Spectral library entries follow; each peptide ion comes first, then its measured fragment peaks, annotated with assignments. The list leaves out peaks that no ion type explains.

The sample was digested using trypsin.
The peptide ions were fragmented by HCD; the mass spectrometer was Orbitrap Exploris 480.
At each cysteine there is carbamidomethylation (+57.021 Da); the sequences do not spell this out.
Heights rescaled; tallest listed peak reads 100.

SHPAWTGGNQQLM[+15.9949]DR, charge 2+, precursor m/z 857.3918
141.102	3	int(PA-CO)
159.091	7	Imm-W
169.096	6	int(PA)
175.119	9	y1
197.103	12	a2
207.086	2	b2-H2O
225.098	100	b2
322.148	6	b3
355.173	7	int(PAW)
393.187	11	b4
437.177	2	y3
456.219	5	int(PAWT)
551.269	4	a5
579.263	6	b5
661.296	5	y11++
678.318	3	y5
680.309	4	b6
713.338	7	y13-CH4SO++
736.333	4	y13-H2O++
736.830	4	y13-NH3++
745.348	31	y13++
848.383	3	prec-H2O++
977.433	4	y8
1034.468	22	y9
1071.518	8	y10-CH4SO
1135.514	21	y10
1321.588	15	y11
1328.620	3	y12-CH4SO
1392.625	6	y12
1489.686	51	y13
Certainty: 99%